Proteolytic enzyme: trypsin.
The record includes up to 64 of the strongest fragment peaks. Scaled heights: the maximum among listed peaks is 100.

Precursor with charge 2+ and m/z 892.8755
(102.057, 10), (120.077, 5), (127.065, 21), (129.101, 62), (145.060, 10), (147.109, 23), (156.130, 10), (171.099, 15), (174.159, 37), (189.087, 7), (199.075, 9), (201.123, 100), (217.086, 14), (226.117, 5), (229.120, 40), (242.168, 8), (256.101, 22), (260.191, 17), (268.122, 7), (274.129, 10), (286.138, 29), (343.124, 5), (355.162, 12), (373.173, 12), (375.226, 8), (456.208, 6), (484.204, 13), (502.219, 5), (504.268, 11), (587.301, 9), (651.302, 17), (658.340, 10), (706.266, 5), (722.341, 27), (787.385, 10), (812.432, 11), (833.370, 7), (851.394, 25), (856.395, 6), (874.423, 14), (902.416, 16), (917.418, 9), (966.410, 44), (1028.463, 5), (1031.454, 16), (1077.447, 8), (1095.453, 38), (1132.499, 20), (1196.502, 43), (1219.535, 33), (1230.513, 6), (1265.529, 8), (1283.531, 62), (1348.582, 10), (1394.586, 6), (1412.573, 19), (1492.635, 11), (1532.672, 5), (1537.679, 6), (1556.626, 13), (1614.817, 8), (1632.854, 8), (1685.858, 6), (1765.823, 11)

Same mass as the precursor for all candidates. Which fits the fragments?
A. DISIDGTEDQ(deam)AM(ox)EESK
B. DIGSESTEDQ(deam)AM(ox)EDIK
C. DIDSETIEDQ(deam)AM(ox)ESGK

DIGSESTEDQ(deam)AM(ox)EDIK, option B. Matched fragment ions of the b and y series: 2 for A, 15 for B and 2 for C.

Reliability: high
Peak labels: Imm-E = 102.057; y1-18 = 129.101; internal GS = 145.060; internal ST = 189.087; a2 = 201.123; b2 = 229.120; b3 = 286.138; b4-18 = 355.162; b4 = 373.173; y3 = 375.226; b5-18 = 484.204; b5 = 502.219; y4 = 504.268; y5-64 = 587.301; y5 = 651.302; y6-64 = 658.340; y6 = 722.341; y7-64 = 787.385; y7-18 = 833.370; y7 = 851.394; y8-64 = 902.416; y8 = 966.410; y9-64 = 1031.454; y9-18 = 1077.447; y9 = 1095.453; y10-64 = 1132.499; y10 = 1196.502; y11-64 = 1219.535; y11-18 = 1265.529; y11 = 1283.531; y12-64 = 1348.582; y12 = 1412.573; y14-64 = 1492.635; y14 = 1556.626